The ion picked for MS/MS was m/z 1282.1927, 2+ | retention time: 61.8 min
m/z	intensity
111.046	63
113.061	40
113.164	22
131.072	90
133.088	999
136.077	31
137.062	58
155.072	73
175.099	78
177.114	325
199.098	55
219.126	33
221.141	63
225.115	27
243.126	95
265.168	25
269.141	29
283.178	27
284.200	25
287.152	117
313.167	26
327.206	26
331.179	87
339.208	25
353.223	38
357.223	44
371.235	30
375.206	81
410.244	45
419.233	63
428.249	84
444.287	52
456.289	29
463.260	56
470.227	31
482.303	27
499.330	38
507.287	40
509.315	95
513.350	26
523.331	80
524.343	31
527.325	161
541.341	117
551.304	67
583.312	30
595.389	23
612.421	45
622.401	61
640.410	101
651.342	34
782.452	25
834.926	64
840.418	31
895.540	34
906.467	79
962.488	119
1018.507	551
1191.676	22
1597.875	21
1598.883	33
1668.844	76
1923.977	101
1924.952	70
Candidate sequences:
1. VGSLVAIPGTPPDLLDPPTGDAFASR - 60%
What each peak is: 1018.507 = y10, 527.325 = b6, 962.488 = y19++, 1923.977 = y19, 640.410 = b7, 509.315 = b6-H2O, 1668.844 = y16, 551.304 = y5, 834.926 = y16++, 622.401 = b7-H2O, 499.330 = a6, 895.540 = b10, 651.342 = int. PPDLLD, 371.235 = int. SLVA, 456.289 = b5, 339.208 = b4-H2O, 284.200 = int. LVA

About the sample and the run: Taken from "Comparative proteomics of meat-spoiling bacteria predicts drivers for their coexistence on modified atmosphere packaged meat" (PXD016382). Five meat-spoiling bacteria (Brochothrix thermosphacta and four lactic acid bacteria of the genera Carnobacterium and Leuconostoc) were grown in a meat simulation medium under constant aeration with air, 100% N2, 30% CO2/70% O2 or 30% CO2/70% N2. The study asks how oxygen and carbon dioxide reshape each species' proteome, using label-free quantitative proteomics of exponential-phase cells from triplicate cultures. Recorded for this sample: material: bacterial cells; medium: meat simulation medium; time: exponential growth phase. The digesting enzyme was trypsin. The peptide ions were fragmented by HCD; the mass spectrometer was Q Exactive HF-X.